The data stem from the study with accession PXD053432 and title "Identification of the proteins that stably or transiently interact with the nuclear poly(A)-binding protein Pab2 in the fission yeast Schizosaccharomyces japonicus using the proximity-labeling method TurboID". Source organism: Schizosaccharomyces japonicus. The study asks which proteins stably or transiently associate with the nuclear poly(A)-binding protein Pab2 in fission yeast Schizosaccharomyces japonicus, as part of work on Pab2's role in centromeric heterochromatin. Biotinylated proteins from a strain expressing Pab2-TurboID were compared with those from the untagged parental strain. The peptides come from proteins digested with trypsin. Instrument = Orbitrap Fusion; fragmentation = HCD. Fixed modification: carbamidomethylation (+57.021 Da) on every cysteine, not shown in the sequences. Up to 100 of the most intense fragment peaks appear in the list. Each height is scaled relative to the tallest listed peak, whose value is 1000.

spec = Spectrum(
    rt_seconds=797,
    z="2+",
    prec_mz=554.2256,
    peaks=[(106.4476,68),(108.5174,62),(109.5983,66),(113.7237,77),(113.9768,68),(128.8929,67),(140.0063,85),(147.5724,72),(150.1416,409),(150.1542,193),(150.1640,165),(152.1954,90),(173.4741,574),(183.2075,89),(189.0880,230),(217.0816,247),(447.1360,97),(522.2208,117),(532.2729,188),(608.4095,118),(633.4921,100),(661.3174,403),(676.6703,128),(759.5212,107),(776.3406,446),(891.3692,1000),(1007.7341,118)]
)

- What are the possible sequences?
  DTDDEEEVR, confident

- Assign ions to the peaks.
  y4 532.2729 | y5 661.3174 | y6 776.3406 | y7 891.3692 | b2 217.0816 | b4 447.1360 | a2 189.0880

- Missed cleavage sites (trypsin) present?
  There are none.

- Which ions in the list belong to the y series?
  y4, y5, y6 and y7.